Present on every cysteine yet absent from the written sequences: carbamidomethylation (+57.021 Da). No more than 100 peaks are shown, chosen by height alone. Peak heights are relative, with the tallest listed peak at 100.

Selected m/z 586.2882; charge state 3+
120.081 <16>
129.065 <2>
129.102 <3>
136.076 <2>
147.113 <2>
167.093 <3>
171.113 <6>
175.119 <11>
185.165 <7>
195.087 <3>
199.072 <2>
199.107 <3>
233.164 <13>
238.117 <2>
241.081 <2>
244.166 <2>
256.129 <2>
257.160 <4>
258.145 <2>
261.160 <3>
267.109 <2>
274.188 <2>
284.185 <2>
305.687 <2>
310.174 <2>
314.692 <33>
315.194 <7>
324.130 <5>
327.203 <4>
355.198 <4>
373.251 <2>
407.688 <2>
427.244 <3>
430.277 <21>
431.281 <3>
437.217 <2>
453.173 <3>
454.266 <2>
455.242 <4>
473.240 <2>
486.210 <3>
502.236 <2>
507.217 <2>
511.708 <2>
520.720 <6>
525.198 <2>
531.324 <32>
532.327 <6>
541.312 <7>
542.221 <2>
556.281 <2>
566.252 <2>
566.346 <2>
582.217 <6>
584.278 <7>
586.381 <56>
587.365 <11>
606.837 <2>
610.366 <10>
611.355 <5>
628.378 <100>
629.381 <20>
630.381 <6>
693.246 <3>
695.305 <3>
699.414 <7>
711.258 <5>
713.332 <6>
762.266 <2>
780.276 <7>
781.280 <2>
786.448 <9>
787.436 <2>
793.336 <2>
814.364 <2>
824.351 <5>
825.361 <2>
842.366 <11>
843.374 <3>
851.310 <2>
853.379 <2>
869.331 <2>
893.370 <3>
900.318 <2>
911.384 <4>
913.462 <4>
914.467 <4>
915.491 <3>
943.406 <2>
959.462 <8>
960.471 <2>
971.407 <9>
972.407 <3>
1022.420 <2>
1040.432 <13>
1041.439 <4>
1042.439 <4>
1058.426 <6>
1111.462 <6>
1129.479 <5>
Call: unknown
Measured neutral mass: 1755.843 Da

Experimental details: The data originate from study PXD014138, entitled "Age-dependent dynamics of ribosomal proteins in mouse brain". Taxon: Mus musculus. The study examines how ribosomal protein composition changes with age in mouse brain tissues (cerebellum, hippocampus, cortex) compared with liver. Monosomes and polysomes were isolated at juvenile, young adult and mature adult ages and their proteins quantified by LC-MS/MS. Only one run is present, which appears to be a spectral library acquisition. Conditions of this sample: strain: CD-1 IGS. Proteins were subjected to digestion with trypsin. Instrument = Orbitrap Fusion.